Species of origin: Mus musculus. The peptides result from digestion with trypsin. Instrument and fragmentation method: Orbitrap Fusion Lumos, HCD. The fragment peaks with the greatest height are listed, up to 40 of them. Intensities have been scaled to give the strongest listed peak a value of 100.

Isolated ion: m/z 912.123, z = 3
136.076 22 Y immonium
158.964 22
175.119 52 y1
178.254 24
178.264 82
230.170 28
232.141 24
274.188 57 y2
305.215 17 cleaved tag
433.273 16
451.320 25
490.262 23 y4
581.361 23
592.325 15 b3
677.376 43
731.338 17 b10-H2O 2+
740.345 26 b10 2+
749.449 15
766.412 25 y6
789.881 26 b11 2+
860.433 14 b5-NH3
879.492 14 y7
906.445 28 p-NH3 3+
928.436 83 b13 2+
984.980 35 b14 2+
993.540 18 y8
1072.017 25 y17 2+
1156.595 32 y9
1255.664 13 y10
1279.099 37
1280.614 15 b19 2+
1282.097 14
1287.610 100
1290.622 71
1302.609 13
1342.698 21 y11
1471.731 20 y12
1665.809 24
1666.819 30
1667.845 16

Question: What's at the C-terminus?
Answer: That is arginine (R).

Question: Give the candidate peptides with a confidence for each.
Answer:
1. [+304.2071]-SAEREEQEESVYNLYISEVR [99%]